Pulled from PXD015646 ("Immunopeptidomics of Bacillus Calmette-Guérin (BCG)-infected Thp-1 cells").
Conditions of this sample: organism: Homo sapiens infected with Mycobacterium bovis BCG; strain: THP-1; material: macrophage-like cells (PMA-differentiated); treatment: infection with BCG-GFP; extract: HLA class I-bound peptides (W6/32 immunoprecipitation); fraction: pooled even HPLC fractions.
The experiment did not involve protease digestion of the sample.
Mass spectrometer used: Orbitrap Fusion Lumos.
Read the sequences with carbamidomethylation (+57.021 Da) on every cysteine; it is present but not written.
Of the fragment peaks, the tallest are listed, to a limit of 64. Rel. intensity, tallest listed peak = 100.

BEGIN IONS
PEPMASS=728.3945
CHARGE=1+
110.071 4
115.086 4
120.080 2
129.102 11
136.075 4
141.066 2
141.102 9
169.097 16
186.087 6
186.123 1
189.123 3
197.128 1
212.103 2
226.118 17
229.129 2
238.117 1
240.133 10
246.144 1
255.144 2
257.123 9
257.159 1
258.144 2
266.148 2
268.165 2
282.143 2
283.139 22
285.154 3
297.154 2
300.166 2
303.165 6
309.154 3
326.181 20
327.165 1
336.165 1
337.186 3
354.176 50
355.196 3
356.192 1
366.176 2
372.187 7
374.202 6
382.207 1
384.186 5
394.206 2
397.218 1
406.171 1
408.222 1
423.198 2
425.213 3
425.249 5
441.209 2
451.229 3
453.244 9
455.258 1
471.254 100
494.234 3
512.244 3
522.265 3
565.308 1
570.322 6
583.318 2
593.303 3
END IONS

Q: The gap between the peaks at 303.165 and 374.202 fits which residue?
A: They sit 71.037 apart, and that matches alanine (A) (residue mass 71.037).

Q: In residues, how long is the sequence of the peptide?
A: 9 residues in total.

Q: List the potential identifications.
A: ASVPAGGAV
Match confidence: 0.99

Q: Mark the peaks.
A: 189.123 [y2] | 246.144 [y3] | 303.165 [y4] | 374.202 [y5] | 471.254 [y6] | 570.322 [y7] | 258.144 [b3] | 355.196 [b4] | 285.154 [y4-H2O] | 337.186 [b4-H2O] | 408.222 [b5-H2O] | 522.265 [b7-H2O] | 593.303 [b8-H2O] | 186.087 [internal-AGG] | 226.118 [internal-PAG] | 257.123 [internal-AGGA] | 268.165 [internal-VPA] | 283.139 [internal-PAGG] | 354.176 [internal-PAGGA]

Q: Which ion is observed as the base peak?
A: Identity of m/z 471.254: y6 - the last 6 residues (PAGGAV), charge 1+.

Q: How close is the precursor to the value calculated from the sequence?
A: The computed m/z is 728.3937; the error is therefore +1.1 ppm.